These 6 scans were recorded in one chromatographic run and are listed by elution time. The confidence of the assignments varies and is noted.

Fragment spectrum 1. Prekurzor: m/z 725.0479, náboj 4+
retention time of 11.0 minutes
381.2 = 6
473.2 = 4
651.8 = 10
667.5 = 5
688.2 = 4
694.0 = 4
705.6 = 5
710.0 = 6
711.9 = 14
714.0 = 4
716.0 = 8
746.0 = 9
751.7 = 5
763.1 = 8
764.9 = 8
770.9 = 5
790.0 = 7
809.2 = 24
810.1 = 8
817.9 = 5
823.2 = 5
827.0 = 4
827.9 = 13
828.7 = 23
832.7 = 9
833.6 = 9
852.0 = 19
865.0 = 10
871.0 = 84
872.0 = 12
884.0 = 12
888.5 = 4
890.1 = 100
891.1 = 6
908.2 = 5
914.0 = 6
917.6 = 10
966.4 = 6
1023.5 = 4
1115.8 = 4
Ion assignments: -
Candidate sequences: not identified
Precursor neutral mass: 2896.162 Da

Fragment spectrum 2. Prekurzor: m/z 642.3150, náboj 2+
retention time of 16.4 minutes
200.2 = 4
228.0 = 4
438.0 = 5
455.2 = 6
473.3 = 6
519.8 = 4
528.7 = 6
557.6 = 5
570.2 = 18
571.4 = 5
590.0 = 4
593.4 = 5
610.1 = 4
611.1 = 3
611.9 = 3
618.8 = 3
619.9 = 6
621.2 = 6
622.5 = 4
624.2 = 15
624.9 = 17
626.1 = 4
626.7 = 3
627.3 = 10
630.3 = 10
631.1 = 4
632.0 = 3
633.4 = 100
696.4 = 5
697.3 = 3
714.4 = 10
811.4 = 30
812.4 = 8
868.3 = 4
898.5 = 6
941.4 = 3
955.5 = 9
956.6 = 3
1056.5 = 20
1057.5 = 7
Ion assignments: 898.5 (y10), 955.5 (y11 +G), 1056.5 (y12 +T), 528.7 (y12++), 228.0 (b2 +[Carbamidomethyl]-GL), 627.3 (b7), 868.3 (b10 +SPG), 200.2 (a2), 570.2 (y6 or b6), 714.4 (y8 or b8), 811.4 (y9 or b9), 633.4 (p-H2O++), 956.6 (y11 M+1), 1057.5 (y12 M+1)
Candidate sequences:
1. [Carbamidomethyl]-GLTGSPGSPGPDGK (confidence 0.70)
2. anything else (confidence 0.30)
Precursor neutral mass: 1282.615 Da

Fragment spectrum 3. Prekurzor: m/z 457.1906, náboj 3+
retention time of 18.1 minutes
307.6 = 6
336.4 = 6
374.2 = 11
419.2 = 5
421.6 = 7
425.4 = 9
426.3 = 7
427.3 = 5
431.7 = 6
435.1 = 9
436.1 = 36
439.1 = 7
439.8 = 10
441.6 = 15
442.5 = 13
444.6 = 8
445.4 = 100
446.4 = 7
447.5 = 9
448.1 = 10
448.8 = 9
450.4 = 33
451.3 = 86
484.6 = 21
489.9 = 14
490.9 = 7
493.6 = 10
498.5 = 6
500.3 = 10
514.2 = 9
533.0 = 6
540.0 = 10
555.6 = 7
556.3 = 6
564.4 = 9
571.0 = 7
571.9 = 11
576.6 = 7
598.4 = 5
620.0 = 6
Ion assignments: -
Candidate sequences: unknown
Precursor neutral mass: 1368.550 Da

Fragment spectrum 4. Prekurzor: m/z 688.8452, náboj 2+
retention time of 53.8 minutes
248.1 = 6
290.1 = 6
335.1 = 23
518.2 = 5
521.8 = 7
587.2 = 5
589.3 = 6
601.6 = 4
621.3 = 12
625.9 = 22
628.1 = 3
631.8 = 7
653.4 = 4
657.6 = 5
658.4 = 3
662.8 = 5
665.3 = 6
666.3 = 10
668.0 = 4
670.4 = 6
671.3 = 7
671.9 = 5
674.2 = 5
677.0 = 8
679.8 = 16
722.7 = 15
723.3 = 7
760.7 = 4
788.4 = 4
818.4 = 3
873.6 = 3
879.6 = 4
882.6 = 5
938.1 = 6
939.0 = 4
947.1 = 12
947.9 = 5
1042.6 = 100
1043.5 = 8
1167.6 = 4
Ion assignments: 518.2 (y4), 589.3 (y5 +A), 1042.6 (y9), 521.8 (y9++), 335.1 (b2 +[Carbamidomethyl]-YN), 788.4 (b6), 679.8 (p-H2O++), 1043.5 (y9 M+1)
Candidate sequences:
1. [Carbamidomethyl]-YNPENLATLER (confidence 0.35)
2. anything else (confidence 0.65)
Precursor neutral mass: 1375.676 Da

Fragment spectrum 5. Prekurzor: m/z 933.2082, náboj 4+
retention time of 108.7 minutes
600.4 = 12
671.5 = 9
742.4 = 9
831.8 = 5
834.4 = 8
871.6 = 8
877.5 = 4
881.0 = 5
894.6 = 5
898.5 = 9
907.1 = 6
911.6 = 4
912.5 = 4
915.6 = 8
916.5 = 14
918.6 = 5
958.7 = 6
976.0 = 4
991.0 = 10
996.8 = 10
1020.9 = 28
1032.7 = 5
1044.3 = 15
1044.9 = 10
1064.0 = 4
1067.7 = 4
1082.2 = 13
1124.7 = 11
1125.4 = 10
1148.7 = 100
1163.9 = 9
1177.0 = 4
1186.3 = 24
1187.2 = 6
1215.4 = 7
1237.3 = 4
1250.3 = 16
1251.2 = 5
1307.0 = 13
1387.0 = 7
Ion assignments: -
Candidate sequences: not identified
Precursor neutral mass: 3728.804 Da

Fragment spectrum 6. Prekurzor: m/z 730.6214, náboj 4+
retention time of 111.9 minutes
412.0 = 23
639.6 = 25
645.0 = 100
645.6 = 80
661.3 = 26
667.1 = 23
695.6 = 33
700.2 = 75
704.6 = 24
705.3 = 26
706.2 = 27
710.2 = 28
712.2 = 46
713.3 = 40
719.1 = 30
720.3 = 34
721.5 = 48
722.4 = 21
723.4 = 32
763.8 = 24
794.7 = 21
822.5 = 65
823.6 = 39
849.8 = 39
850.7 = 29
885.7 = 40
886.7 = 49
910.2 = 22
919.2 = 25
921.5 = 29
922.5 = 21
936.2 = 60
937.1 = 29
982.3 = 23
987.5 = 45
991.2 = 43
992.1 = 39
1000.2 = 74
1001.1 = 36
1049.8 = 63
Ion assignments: 987.5 (y9), 849.8 (y15++), 885.7 (y16++ +A), 936.2 (y17++ +T), 1000.2 (y18++ +Q), 723.4 (b6), 822.5 (b7 +V), 412.0 (b7++), 921.5 (b8 +V), 705.3 (b6-H2O), 823.6 (b7 M+1), 922.5 (b8 M+1)
Candidate sequences:
1. RPLIDQVVQTALSETQDPEEVSVTVK plus a calcium ion in place of two protons (+37.947 Da), site not determined (confidence 0.40)
2. anything else (confidence 0.60)
Precursor neutral mass: 2918.456 Da

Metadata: The sample was sourced from Rattus norvegicus. Recorded for this sample: strain: A10 (ATCC CRL-1476); material: aortic vascular smooth muscle cells; medium: high glucose DMEM with 10% fetal bovine serum; treatment: rabbit serum control pull-down; extract: immunoprecipitate eluate. Digested with trypsin. For these measurements the instrument was LTQ Orbitrap Elite and fragmentation was done by CID. Fragments were measured at unit resolution, so match them within 0.5 m/z.